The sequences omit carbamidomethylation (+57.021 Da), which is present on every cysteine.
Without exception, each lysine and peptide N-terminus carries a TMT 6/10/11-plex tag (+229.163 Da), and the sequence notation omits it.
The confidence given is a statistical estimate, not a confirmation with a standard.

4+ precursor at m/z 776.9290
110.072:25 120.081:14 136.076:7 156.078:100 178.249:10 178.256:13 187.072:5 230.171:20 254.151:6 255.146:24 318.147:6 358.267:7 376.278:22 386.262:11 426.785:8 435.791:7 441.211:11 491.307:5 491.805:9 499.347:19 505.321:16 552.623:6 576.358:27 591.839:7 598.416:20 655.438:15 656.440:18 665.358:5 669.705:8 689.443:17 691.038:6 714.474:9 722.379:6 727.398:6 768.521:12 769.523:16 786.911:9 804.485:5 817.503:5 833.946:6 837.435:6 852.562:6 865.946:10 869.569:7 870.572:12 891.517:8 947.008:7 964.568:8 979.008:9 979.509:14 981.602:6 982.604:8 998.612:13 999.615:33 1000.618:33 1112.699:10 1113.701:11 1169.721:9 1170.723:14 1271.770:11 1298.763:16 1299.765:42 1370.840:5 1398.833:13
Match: ERPDGIIATM[Oxidation]GGQTGLNLAFQLAEK (strong, 90%)
Modifications: oxidation on M10 | Theoretical neutral mass: 3103.6742 Da | Mass error: +4.1 ppm | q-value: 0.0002 | Protein match: Carbamoyl phosphate synthase large chain (carB, B8FT10) | Position in protein: 87-111 | Protein's organism: Desulfitobacterium hafniense | Order not shown by the fragments: E1-D4, G5-T9, Q13-N17, L18-A19
Peak assignments: 576.358 (y3) | 376.278 (y1) | 230.171 (intact tag) | 689.443 (y4) | 505.321 (y2) | 979.509 (b17++ M+1) | 120.081 (imm(F)) | 979.008 (b17++) | 964.568 (y6) | 591.839 (b9++) | 358.267 (y1-H2O) | 727.398 (b4) | 722.379 (b12++) | 817.503 (y5) | 665.358 (b10++)

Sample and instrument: Taxon: Desulfitobacterium hafniense DCB-2. Sample details: strain: DCB-2; material: cells; extract: OFF-Gel peptide fraction; fraction: 02. Digest: trypsin. The instrument in this experiment was Orbitrap Fusion Lumos; ions were fragmented by HCD.